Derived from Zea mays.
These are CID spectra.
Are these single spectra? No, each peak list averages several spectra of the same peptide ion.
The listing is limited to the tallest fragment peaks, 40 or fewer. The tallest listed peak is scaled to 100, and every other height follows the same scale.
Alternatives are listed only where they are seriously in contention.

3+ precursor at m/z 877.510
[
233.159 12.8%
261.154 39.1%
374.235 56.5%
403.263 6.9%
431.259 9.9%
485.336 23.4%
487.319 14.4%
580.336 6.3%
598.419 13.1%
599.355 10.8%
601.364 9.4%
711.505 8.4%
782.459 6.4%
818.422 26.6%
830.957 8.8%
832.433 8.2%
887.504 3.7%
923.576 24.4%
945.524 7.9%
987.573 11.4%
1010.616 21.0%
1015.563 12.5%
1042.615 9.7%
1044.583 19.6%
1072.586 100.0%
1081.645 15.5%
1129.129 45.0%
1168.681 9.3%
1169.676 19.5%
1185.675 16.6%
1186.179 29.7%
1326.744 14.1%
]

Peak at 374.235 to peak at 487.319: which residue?
For a gap of 113.084, the match is leucine or isoleucine (L/I), with residue mass 113.084.

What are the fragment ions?
485.34 [y4] | 598.42 [y5 +L] | 711.51 [y6 +L] | 923.58 [y8 +PD] | 1010.62 [y9 +S] | 1081.65 [y10 +A] | 1168.68 [y11 +S] | 1326.74 [y13 +SA] | 1015.56 [y20(2+)] | 1072.59 [y22(2+) +GG] | 1129.13 [y23(2+) +L] | 1185.68 [y24(2+) +L] | 261.15 [b2 +FL] | 374.24 [b3 +L] | 487.32 [b4 +L] | 601.36 [b6 +GG] | 1042.62 [b11] | 233.16 [a2] | 1186.18 [y24(2+) iso1]

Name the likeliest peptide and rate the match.
FLLLGGGSLLAYVSASASPDLLPIKK [very high]